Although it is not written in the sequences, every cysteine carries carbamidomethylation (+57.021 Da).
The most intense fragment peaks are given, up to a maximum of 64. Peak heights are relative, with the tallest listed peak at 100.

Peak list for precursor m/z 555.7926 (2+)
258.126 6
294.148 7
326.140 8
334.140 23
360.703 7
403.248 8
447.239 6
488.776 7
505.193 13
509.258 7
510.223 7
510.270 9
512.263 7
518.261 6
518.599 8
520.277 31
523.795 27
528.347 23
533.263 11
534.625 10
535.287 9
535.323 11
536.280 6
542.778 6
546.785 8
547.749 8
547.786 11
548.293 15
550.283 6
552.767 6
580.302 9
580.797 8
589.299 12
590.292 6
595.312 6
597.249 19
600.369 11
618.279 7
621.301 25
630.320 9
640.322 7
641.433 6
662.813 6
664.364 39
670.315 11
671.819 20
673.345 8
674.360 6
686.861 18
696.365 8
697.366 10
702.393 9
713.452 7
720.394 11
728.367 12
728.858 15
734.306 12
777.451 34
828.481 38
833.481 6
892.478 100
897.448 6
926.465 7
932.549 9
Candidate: AFDIEM(+15.99)IKK
Confidence: 0.99
Alternative assignments: -
Mods: oxidation on M6
Formula: C50H83N11O15S
Calculated mass: 1109.5791 Da
Mass error: -7.6 ppm
Share of listed intensity explained: 42%
Precursor neutral mass: 1109.571 Da
Residues the ladder does not order: M6-K9
What each peak is: 535.323 = y4; 664.364 = y5 +E; 777.451 = y6 +I; 892.478 = y7 +D; 520.277 = y8(2+) +F; 334.140 = b3 +AFD; 600.369 = y5-CH4SO; 713.452 = y6-CH4SO; 828.481 = y7-CH4SO; 523.795 = p-CH4SO(2+); 546.785 = p-H2O(2+); 505.193 = int DIEM(+15.99); 518.261 = int EM(+15.99)IK

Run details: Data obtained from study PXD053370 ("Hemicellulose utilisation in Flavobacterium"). The analysed material came from Flavobacterium sp. F52. Sample conditions: material: whole cells; medium: minimal A medium with glucose. For digestion, trypsin was used. Instrument = Orbitrap Fusion.